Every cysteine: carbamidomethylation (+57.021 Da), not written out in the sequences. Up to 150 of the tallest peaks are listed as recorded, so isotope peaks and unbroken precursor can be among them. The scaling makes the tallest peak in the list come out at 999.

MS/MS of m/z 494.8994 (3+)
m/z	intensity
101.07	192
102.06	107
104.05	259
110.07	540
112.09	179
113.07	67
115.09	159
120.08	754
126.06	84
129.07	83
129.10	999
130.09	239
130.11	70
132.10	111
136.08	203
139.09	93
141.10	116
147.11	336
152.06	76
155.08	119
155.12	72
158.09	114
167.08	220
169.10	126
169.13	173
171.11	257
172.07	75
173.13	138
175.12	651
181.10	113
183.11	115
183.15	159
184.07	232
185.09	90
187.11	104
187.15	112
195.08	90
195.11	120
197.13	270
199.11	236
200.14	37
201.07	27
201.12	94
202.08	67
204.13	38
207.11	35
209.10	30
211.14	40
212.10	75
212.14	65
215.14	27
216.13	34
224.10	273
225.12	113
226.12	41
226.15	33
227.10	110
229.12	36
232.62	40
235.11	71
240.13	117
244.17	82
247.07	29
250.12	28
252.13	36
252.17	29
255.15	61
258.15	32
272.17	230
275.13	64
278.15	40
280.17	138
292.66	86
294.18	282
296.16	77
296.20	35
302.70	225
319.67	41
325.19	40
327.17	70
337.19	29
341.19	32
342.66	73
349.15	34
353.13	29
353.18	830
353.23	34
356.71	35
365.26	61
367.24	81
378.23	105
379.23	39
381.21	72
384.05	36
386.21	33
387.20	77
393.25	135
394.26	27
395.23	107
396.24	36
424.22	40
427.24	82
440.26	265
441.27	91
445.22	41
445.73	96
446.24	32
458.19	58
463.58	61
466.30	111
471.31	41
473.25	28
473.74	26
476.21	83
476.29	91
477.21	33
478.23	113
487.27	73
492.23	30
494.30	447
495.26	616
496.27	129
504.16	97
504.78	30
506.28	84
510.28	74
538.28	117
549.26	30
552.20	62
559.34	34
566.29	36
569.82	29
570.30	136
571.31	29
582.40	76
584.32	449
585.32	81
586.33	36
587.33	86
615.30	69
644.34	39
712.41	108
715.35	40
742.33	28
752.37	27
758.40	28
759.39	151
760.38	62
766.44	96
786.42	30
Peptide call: MDFS[Phospho]PIKPPQSR - probable
Chemical formula: C62H100N17O21PS
Calculated mass: 1481.6738 Da
Mass error: +1.7 ppm
Explained intensity: 17%
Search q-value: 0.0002
From protein: Uncharacterized protein (NCU06065, Q7S4Y5)
Species: Neurospora crassa
Measured neutral mass: 1481.676 Da
Stretches of unproven order: M1-D2, F3-I6, P9-S11
Annotation:
Q immonium	101.07
M immonium	104.05
R-17 immonium	112.09
F immonium	120.08
y1-17	158.09
y1	175.12
b2	247.07
y5^2	292.66
y6^2	356.71
y4	487.27
y10-98^2	569.82
y5	584.32
y5 iso1	585.32
y5 iso2	586.33
y6	712.41

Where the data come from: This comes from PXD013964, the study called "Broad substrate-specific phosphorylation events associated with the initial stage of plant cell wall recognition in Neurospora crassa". The sample comes from Neurospora crassa. Sample details: strain: FGSC 2489; genotype: wild type; medium: Vogel's salts, pre-grown on 2% sucrose; treatment: glucomannodextrins; dose: 2 mM; time: 2 minute; extract: IMAC phosphopeptide enrichment. Enzyme used for proteolysis: trypsin. The instrument in this experiment was Q Exactive.